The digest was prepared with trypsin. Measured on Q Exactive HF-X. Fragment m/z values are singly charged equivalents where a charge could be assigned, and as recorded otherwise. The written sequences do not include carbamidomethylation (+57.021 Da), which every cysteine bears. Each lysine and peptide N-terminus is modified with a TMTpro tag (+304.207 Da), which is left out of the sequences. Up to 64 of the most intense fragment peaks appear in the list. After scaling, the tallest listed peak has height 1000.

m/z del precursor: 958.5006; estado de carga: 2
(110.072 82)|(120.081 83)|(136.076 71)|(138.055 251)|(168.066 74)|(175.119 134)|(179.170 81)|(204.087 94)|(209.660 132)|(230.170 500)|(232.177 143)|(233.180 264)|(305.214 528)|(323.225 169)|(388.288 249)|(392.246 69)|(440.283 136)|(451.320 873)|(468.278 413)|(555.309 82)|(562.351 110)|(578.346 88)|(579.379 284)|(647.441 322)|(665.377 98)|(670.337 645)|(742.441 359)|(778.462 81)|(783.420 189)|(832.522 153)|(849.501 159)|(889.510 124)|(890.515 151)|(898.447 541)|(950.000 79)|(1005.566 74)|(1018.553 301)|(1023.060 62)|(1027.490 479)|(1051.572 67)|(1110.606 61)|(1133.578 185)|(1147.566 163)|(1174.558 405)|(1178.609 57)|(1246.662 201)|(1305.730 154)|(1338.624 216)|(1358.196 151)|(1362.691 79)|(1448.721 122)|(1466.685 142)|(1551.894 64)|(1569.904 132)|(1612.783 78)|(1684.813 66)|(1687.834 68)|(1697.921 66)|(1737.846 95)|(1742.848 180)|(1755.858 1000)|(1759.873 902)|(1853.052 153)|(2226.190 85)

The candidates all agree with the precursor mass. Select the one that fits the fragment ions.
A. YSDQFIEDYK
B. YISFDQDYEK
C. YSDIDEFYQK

C: YSDIDEFYQK. Series b and y, matched ions: 6 for A, 3 for B and 15 for C.

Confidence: 99%
Assignments: imm F = 120.081, imm Y = 136.076, whole tag = 305.214, a1 = 440.283, y1 = 451.320, b1 = 468.278, b2 = 555.309, y2-NH3 = 562.351, y2 = 579.379, b3 = 670.337, y3 = 742.441, b4 = 783.420, y4 = 889.510, b5 = 898.447, y5 = 1018.553, b6 = 1027.490, y6 = 1133.578, b7 = 1174.558, y7 = 1246.662, y9 = 1448.721